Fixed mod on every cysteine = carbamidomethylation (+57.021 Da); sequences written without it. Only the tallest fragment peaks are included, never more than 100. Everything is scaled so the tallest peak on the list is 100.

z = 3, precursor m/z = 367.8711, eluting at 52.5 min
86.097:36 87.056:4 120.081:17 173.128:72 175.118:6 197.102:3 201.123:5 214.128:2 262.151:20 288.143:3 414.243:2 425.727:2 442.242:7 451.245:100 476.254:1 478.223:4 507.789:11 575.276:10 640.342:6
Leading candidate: SLGRIPSESR (prob. 99%)
Modified residues: none; Molecular formula: C45H80N16O16; Intensity explained: 89%; Cleavages seen: 7 of 9; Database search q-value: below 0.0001; Protein match: Tetratricopeptide repeat protein (PP_1787, Q88LY9); Organism: Pseudomonas putida; Observed mass: 1100.591 Da
Annotation: 86.097: imm(L/I) | 173.128: a2 | 175.118: y1 | 201.123: b2 | 214.128: int. GR | 262.151: y2 | 288.143: y5^2+ | 414.243: b4 | 442.242: y8-H2O^2+ | 451.245: y8^2+ | 478.223: y4 | 507.789: y9^2+ | 575.276: y5

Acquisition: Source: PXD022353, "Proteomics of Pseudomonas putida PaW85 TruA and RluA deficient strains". Source organism: Pseudomonas putida KT2440. The peptides come from proteins digested with trypsin. The spectra were recorded on LTQ Orbitrap XL.